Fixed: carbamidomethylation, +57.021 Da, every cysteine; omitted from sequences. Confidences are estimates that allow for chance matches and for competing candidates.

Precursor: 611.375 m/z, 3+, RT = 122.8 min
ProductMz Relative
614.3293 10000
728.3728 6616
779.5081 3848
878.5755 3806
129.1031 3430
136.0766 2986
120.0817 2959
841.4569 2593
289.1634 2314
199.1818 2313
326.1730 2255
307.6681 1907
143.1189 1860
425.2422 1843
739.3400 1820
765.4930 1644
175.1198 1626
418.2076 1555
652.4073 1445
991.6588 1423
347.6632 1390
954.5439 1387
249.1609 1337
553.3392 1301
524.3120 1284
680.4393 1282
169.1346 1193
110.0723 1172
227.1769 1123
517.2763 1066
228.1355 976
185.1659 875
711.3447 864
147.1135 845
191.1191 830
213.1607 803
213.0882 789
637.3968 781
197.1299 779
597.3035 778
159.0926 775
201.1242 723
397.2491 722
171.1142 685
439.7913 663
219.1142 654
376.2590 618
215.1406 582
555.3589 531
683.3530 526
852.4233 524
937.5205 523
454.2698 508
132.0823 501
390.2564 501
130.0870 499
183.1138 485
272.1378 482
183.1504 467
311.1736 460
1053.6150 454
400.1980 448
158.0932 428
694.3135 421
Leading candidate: IIKPDLVVLLNPVENR
Certainty: 0.99
Chemical formula: C84H146N22O23
Monoisotopic mass: 1831.0931 Da
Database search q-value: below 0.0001
Taxon: Candida albicans
Observed mass: 1831.103 Da
Order taken from the database: K3-L6
Annotation: y1 = 175.1198 | y2 = 289.1634 | y3 = 418.2076 | y4 = 517.2763 | y5 = 614.3293 | y5 2+ = 307.6681 | y6 = 728.3728 | y7 = 841.4569 | y8 = 954.5439 | y9 = 1053.6150 | b2 = 227.1769 | b6 = 680.4393 | b7 = 779.5081 | b7 2+ = 390.2564 | b8 = 878.5755 | b8 2+ = 439.7913 | b9 = 991.6588 | y1-NH3 = 158.0932 | y2-NH3 = 272.1378 | y3-H2O = 400.1980 | y5-NH3 = 597.3035 | y6-NH3 = 711.3447 | y8-NH3 = 937.5205 | b3-H2O 2+ = 169.1346 | a2 = 199.1818 | int(LV-CO) = 185.1659 | int(PV) = 197.1299 | int(PD) = 213.0882 | int(LV) = 213.1607 | int(LN) = 228.1355 | int(NPV) = 311.1736 | int(PDL) = 326.1730 | int(PDLV) = 425.2422 | int(IKPD) = 454.2698 | int(PDLVV) = 524.3120 | int(PDLVVL) = 637.3968

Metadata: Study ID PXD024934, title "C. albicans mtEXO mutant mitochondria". The sample under study is from Candida albicans. Conditions of this sample: material: isolated mitochondria; extract: FASP trypsin digest. The digest was prepared with trypsin. Instrument = LTQ Orbitrap Elite; fragmentation = HCD.